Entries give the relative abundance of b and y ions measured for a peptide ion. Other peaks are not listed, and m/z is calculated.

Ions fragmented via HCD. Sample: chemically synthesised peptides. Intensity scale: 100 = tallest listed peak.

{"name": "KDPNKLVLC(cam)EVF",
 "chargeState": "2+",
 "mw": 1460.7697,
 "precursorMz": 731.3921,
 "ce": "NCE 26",
 "x": [166.086, 244.129, 265.155, 394.197, 454.782, 455.225, 534.797, 554.228, 583.320, 599.318, 609.831, 648.853, 667.312, 696.404, 766.380, 795.472, 879.464, 908.556, 1068.587, 1197.630, 1218.655, 1296.698, 1333.682],
 "intensity": [11, 36, 15, 4, 1, 5, 6, 8, 9, 63, 8, 100, 6, 9, 2, 21, 2, 14, 6, 9, 17, 1, 2],
 "label": ["y1+", "b2+", "y2+", "y3+", "b8++", "b4+", "b9++", "y4+", "b5+", "b10++", "y10++", "b11++", "y5+", "b6+", "y6+", "b7+", "y7+", "b8+", "b9+", "b10+", "y10+", "b11+", "y11+"]}

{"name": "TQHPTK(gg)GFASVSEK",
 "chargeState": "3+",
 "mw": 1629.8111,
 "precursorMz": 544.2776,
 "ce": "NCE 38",
 "x": [147.113, 230.114, 276.155, 363.187, 367.172, 404.209, 462.256, 533.780, 549.288, 565.273, 585.289, 620.325, 632.830, 767.393, 807.411, 824.415, 864.432, 1066.553, 1167.600, 1264.653],
 "intensity": [48, 23, 19, 91, 100, 4, 25, 5, 65, 12, 3, 79, 10, 28, 8, 61, 4, 5, 4, 5],
 "label": ["y1+", "b2+", "y2+", "y3+", "b3+", "b6++", "y4+", "y9++", "y5+", "b5+", "b10++", "y6+", "y11++", "y7+", "b6+", "y8+", "b7+", "y9+", "y10+", "y11+"]}

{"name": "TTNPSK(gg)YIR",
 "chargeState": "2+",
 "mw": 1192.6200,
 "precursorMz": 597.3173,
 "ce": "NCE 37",
 "x": [175.119, 203.103, 288.203, 439.248, 451.266, 693.404, 780.436, 877.489, 991.532, 1092.580],
 "intensity": [11, 15, 6, 35, 16, 8, 25, 100, 37, 2],
 "label": ["y1+", "b2+", "y2+", "y6++", "y3+", "y4+", "y5+", "y6+", "y7+", "y8+"]}

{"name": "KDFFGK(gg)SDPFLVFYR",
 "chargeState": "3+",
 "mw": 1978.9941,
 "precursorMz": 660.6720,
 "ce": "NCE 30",
 "x": [175.119, 244.129, 292.663, 338.182, 349.205, 391.198, 419.216, 462.732, 471.266, 485.251, 520.246, 528.779, 538.266, 568.772, 572.295, 584.319, 595.287, 642.306, 693.364, 697.403, 698.848, 721.875, 748.383, 795.409, 837.425, 844.472, 868.943, 924.457, 926.457, 941.524, 1039.484, 1056.551, 1143.583, 1283.605, 1396.690, 1442.743],
 "intensity": [8, 11, 1, 11, 1, 16, 4, 2, 66, 58, 19, 2, 19, 6, 1, 96, 7, 19, 2, 100, 13, 3, 3, 3, 10, 37, 2, 8, 4, 83, 47, 8, 10, 4, 1, 1],
 "label": ["y1+", "b2+", "y4++", "y2+", "y5++", "b3+", "b6++", "b7++", "y7++", "y3+", "b8++", "y8++", "b4+", "b9++", "y9++", "y4+", "b5+", "b10++", "y10++", "y5+", "b11++", "y11++", "b12++", "y12++", "b6+", "y6+", "y13++", "b7+", "y14++", "y7+", "b8+", "y8+", "y9+", "b10+", "b11+", "y11+"]}

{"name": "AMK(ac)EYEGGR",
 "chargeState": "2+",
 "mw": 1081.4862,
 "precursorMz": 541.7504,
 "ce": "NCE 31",
 "x": [175.119, 203.085, 232.140, 289.162, 373.190, 418.204, 440.712, 502.233, 506.232, 581.268, 710.310, 880.416, 1011.456],
 "intensity": [3, 12, 2, 26, 28, 20, 35, 4, 14, 75, 100, 88, 2],
 "label": ["y1+", "b2+", "y2+", "y3+", "b3+", "y4+", "y7++", "b4+", "y8++", "y5+", "y6+", "y7+", "y8+"]}

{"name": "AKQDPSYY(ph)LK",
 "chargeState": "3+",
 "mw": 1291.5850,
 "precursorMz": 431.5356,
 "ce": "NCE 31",
 "x": [147.113, 200.139, 222.116, 260.197, 270.642, 314.158, 328.198, 333.649, 425.691, 443.225, 503.227, 540.278, 611.281, 627.310, 666.290, 753.322, 790.373, 850.375],
 "intensity": [24, 19, 13, 36, 6, 3, 11, 7, 17, 68, 100, 8, 3, 15, 98, 45, 1, 11],
 "label": ["y1+", "b2+", "b4++", "y2+", "b5++", "b6++", "b3+", "y4++", "y6++", "b4+", "y3+", "b5+", "y9++", "b6+", "y4+", "y5+", "b7+", "y6+"]}

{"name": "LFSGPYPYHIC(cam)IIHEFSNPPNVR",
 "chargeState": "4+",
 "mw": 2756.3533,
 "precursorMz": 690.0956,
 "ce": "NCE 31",
 "x": [175.119, 261.160, 291.672, 348.192, 485.283, 582.336, 598.794, 611.646, 655.336, 696.379, 698.351, 752.705, 783.411, 785.056, 791.893, 804.064, 833.074, 848.435, 882.097, 914.448, 916.965, 930.479, 998.497, 1047.023, 1059.522, 1128.555, 1196.581, 1309.665, 1422.749, 1582.779],
 "intensity": [18, 62, 19, 8, 19, 100, 38, 12, 8, 30, 49, 11, 51, 21, 16, 29, 75, 17, 11, 3, 21, 62, 9, 75, 44, 8, 32, 6, 4, 6],
 "label": ["y1+", "b2+", "y5++", "b3+", "y4+", "y5+", "y10++", "y15+++", "y11++", "y6+", "y17+++", "y18+++", "y7+", "y19+++", "y13++", "y20+++", "y21+++", "y14++", "y22+++", "b15++", "y15++", "y8+", "y16++", "y17++", "y9+", "y18++", "y10+", "y11+", "y12+", "y13+"]}

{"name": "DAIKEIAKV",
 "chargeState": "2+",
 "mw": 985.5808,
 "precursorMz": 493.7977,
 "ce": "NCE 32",
 "x": [118.086, 187.071, 246.181, 300.155, 317.218, 344.224, 400.766, 428.250, 430.302, 435.258, 436.284, 557.293, 559.345, 670.377, 687.440, 741.414, 800.524, 869.509],
 "intensity": [30, 54, 76, 28, 26, 19, 32, 13, 15, 6, 23, 74, 41, 57, 100, 63, 23, 10],
 "label": ["y1+", "b2+", "y2+", "b3+", "y3+", "y6++", "y7++", "b4+", "y4+", "b8++", "y8++", "b5+", "y5+", "b6+", "y6+", "b7+", "y7+", "b8+"]}

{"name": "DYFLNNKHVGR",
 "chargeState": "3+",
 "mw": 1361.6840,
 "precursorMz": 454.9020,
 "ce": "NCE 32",
 "x": [175.119, 232.140, 234.638, 279.098, 298.685, 331.209, 355.706, 412.728, 426.166, 468.268, 469.270, 542.804, 566.283, 624.336, 710.406, 824.449, 937.533],
 "intensity": [26, 59, 7, 33, 2, 46, 25, 67, 5, 95, 100, 94, 3, 6, 46, 81, 10],
 "label": ["y1+", "y2+", "y4++", "b2+", "y5++", "y3+", "y6++", "y7++", "b3+", "y4+", "y8++", "y9++", "b9++", "y10++", "y6+", "y7+", "y8+"]}

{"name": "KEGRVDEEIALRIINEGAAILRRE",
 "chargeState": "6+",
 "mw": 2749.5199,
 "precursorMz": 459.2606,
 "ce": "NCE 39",
 "x": [148.060, 236.137, 253.161, 276.840, 287.177, 304.162, 343.185, 343.719, 379.238, 407.706, 414.756, 443.267, 460.263, 466.256, 471.267, 472.228, 503.951, 504.299, 507.788, 528.770, 541.646, 541.993, 564.288, 564.810, 565.672, 573.347, 579.660, 603.367, 620.830, 621.352, 677.894, 685.363, 698.881, 755.423, 811.965, 812.486, 814.405, 868.496, 943.448],
 "intensity": [4, 1, 21, 1, 9, 9, 24, 24, 100, 25, 58, 95, 4, 19, 2, 51, 7, 9, 15, 10, 4, 23, 4, 14, 45, 2, 4, 3, 5, 6, 8, 9, 12, 5, 3, 4, 7, 5, 14],
 "label": ["y1+", "b4++", "y6+++", "y7+++", "y4++", "y2+", "b6++", "y5++", "y6++", "b7++", "y7++", "y8++", "y3+", "b12+++", "b4+", "b8++", "b13+++", "y13+++", "y9++", "b9++", "b14+++", "y14+++", "b10++", "y10++", "y15+++", "y4+", "b15+++", "y16+++", "b11++", "y11++", "y12++", "b6+", "b12++", "b13++", "b14++", "y14++", "b7+", "b23+++", "b8+"]}

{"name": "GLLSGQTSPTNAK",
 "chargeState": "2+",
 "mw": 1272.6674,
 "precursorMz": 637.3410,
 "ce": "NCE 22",
 "x": [147.113, 171.113, 218.150, 284.197, 332.193, 371.229, 423.719, 428.250, 433.241, 452.230, 495.746, 530.293, 552.288, 556.309, 608.830, 617.325, 657.357, 718.373, 744.389, 846.432, 903.453, 942.489, 990.485, 1056.532, 1103.569, 1127.569],
 "intensity": [7, 28, 10, 55, 5, 37, 2, 8, 2, 2, 17, 50, 100, 16, 3, 47, 14, 48, 10, 16, 44, 1, 71, 3, 8, 3],
 "label": ["y1+", "b2+", "y2+", "b3+", "y3+", "b4+", "y8++", "b5+", "y4+", "y9++", "y10++", "y5+", "y11++", "b6+", "y12++", "y6+", "b7+", "y7+", "b8+", "y8+", "y9+", "b10+", "y10+", "b11+", "y11+", "b12+"]}

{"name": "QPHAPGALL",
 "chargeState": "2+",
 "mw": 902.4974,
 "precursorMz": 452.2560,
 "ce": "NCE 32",
 "x": [132.102, 226.119, 245.186, 266.137, 294.648, 330.167, 363.178, 434.215, 470.297, 531.267, 588.289, 659.326, 772.410],
 "intensity": [100, 13, 35, 2, 4, 5, 19, 79, 4, 14, 11, 75, 17],
 "label": ["y1+", "b2+", "y2+", "b5++", "b6++", "b7++", "b3+", "b4+", "y5+", "b5+", "b6+", "b7+", "b8+"]}

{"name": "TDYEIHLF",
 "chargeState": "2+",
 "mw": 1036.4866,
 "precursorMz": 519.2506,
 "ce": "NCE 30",
 "x": [166.086, 217.082, 279.170, 411.213, 416.229, 509.188, 529.313, 658.356, 759.331, 821.419, 936.446],
 "intensity": [15, 100, 11, 9, 52, 12, 38, 24, 9, 78, 18],
 "label": ["y1+", "b2+", "y2+", "y6++", "y3+", "b4+", "y4+", "y5+", "b6+", "y6+", "y7+"]}